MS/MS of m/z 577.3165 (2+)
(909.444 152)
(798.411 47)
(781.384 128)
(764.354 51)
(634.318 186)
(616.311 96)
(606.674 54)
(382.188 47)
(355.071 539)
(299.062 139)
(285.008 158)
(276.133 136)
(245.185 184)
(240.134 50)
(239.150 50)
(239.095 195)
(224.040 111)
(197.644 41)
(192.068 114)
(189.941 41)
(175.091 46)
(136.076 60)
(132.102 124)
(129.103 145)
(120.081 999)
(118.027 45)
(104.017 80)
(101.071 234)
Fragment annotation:
ion	m/z
y1 +L	132.10
y2 +I	245.19
b5	634.32
b6 +F	781.38
b7 +Q	909.44
b2-H2O	239.15
b2-NH3	240.13
b5-H2O	616.31
b6-NH3	764.35
b6-H2O 2+	382.19
internal QF	276.13
Imm-Q	101.07
Imm-F	120.08
Proposed peptide: KQFETFQIL
Confidence: 0.99
Mods: none | Chemical formula: C55H84N12O15 | Error: +0.5 ppm | Bonds covered: 4 of 8 | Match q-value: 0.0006 | Taxon: Bacillus subtilis | Neutral mass: 1152.618 Da | Peptide ends: one end was not made by the enzyme | Residues whose order the peaks leave open: K1-T5

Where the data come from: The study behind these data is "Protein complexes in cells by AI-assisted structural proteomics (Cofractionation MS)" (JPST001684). Organism(s): Bacillus subtilis subsp. subtilis str. 168. Experimental condition: strain: 168. Digestion was done with trypsin. The peptides were measured on Q Exactive.